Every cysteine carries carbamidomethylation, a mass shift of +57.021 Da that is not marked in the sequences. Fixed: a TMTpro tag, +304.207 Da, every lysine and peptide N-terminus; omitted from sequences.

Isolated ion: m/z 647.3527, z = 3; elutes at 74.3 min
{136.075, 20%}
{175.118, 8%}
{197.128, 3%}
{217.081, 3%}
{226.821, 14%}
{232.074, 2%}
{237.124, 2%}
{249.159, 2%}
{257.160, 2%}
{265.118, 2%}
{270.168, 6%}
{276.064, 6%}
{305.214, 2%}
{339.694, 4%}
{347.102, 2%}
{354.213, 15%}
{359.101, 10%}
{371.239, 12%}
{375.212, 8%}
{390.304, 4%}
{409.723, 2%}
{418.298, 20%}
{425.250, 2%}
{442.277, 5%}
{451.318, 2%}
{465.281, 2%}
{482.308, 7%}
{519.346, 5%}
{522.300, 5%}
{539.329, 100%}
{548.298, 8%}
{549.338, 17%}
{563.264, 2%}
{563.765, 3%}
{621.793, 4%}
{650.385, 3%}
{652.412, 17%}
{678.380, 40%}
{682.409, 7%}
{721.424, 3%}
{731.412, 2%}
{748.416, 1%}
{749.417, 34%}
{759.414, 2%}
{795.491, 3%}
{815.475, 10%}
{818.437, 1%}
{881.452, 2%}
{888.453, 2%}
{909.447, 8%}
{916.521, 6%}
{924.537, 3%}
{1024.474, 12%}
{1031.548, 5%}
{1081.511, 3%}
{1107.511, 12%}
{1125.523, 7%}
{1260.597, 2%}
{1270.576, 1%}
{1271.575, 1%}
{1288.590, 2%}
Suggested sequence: ITYLEQENYPPLR 99%
Chemical formula: C83[13C]7H139N19[15N]2O26
Theoretical neutral mass: 1939.0376 Da
Precursor error: -0.7 ppm
Matched intensity: 17%
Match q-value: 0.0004
Residues whose order the peaks leave open: N8-Y9, P10-L12
Assigned peaks:
136.075 imm Y
175.118 y1+
305.214 intact tag
390.304 a1+
418.298 b1+
465.281 y4-NH3+
482.308 y4+
519.346 b2+
682.409 b3+
759.414 y6+
795.491 b4+
888.453 y7+
924.537 b5+
Probably co-isolated: LMEACDTYIPAPVR (3+), giving y3+ 371.239, y4+ 442.277, y5+ 539.329, b2+ 549.338, y6+ 652.412, b3+ 678.380, b4+ 749.417, y7+ 815.475, b5+ 909.447, y8+ 916.521, b6+ 1024.474, y9+ 1031.548, b7+ 1125.523, b8+ 1288.590

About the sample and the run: Proteins were proteolysed with trypsin. Spectrometer: Orbitrap Fusion Lumos.